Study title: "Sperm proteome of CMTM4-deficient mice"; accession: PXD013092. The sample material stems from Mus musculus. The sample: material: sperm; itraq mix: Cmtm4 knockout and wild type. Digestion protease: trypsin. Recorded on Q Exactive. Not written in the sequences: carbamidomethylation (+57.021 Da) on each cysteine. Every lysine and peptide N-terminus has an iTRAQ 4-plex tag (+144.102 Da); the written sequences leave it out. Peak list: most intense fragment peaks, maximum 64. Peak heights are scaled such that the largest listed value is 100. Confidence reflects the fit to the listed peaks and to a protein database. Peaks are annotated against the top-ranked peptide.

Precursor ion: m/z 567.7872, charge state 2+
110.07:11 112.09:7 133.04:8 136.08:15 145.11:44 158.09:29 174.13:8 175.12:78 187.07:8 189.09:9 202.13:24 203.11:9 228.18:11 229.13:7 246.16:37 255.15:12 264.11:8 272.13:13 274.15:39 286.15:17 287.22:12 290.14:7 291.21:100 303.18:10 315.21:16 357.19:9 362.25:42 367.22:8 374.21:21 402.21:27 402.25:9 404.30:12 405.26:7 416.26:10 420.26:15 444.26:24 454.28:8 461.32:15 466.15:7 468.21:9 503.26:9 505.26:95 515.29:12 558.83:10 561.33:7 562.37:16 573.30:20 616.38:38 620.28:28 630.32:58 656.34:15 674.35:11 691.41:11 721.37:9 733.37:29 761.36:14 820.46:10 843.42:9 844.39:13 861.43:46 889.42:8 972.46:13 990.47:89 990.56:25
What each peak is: 175.12 y1 +R, 246.16 y2 +A, 303.18 y3 +G, 374.21 y4 +A, 505.26 y5 +M, 620.28 y6 +D, 733.37 y7 +L, 861.43 y8 +Q, 274.15 b1 +E, 402.21 b2 +Q, 515.29 b3 +L, 630.32 b4 +D, 761.36 b5 +M, 889.42 b7 +AG, 158.09 y1-NH3, 229.13 y2-NH3, 286.15 y3-NH3, 357.19 y4-NH3, 843.42 y8-H2O, 844.39 y8-NH3, 112.09 Imm-R-NH3, 145.11 intact tag
Peptide: EQLDMAGAR, probability 0.99
Formula: C43[13C]3H79N14[15N]O16S; Monoisotopic mass: 1133.5621 Da; Error: -2.0 ppm; Matched intensity: 47%; Protein match: Dynactin subunit 1 (Dctn1, O08788); Species: Mus musculus; Order not fixed by the main ion series: none